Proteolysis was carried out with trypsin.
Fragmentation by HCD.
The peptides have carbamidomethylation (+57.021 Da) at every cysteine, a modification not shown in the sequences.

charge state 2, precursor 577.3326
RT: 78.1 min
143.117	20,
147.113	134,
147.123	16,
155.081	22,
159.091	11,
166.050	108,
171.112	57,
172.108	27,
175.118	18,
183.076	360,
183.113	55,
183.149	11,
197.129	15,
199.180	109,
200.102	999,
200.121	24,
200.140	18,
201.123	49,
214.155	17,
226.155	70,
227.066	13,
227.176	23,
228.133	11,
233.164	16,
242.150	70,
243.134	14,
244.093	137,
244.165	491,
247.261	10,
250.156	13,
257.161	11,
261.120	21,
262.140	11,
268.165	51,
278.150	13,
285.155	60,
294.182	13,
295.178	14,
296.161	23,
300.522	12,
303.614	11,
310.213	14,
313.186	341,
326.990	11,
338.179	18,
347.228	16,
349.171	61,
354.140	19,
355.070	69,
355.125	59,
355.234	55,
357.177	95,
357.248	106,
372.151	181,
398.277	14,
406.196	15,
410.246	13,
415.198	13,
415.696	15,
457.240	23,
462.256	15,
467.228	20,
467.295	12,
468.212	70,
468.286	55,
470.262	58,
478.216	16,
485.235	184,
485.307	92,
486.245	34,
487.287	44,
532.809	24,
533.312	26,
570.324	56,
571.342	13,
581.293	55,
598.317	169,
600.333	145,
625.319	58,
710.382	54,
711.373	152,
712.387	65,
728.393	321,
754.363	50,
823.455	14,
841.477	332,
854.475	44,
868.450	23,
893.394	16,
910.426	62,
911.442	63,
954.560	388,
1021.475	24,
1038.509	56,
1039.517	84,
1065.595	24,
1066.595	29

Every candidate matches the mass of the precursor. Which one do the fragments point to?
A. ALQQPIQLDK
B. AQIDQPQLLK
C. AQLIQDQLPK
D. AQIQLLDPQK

C
Matched fragment ions of the b and y series: 4 for A, 5 for B, 10 for C and 6 for D.

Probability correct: 99%
Peak labels: {"147.113": "y1", "172.108": "a2", "183.076": "b2-NH3", "199.180": "int. LI-CO", "200.102": "b2", "214.155": "int. QL-CO", "226.155": "y2-H2O", "227.176": "int. LI", "242.150": "int. QL", "244.093": "int. QD", "244.165": "y2", "295.178": "b3-H2O", "296.161": "b3-NH3", "313.186": "b3", "355.234": "int. QLI", "357.177": "int. IQD", "357.248": "y3", "372.151": "int. QDQ", "467.295": "y4-H2O", "470.262": "int. LIQD", "485.235": "int. IQDQ", "485.307": "y4", "532.809": "y9-H2O^2", "533.312": "y9-H2O^2+i", "600.333": "y5", "710.382": "y6-H2O", "728.393": "y6", "841.477": "y7", "954.560": "y8", "1065.595": "y9-NH3", "1066.595": "y9-NH3+i"}
Looks chimeric with: IGNIEYISDK, charge 2, m/z 576.30; its peaks: b2 171.112, y2 262.140, b3 285.155, y3 349.171, y4 462.256, y5 625.319, y6 754.363, y9 1038.509